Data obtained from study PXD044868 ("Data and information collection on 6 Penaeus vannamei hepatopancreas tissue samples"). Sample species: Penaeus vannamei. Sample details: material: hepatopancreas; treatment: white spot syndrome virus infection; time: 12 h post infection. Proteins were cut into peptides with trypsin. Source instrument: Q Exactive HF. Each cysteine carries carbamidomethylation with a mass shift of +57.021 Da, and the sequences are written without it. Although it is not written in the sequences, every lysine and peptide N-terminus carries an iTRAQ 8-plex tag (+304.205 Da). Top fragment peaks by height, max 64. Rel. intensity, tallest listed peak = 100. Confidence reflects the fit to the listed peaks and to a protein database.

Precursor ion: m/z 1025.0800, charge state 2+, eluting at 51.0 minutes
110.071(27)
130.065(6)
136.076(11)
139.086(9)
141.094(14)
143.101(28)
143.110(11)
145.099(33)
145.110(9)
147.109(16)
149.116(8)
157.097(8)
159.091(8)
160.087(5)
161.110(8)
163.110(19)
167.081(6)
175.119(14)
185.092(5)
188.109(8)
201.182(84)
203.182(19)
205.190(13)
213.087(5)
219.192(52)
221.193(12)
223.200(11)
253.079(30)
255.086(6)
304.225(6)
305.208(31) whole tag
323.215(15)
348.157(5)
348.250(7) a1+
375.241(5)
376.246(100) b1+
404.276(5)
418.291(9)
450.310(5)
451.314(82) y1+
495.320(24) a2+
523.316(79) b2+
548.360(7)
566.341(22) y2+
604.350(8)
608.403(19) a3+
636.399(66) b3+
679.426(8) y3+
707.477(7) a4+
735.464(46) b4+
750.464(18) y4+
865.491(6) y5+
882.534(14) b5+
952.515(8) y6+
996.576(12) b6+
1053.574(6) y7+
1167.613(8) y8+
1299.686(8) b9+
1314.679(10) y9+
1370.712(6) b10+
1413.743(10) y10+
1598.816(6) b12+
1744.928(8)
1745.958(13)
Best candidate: AFIVFNTSDAIDK - 99%
Mods: only the fixed ones | Theoretical neutral mass: 2048.1404 Da | Error: +2.5 ppm | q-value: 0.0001 | Source protein: RNA recognition motif (RRM) (C7M84_003220, A0A3R7T1U5) | Residues: 100-112 | Taxon: Penaeus vannamei | Observed mass: 2048.145 Da | Order not shown by the fragments: none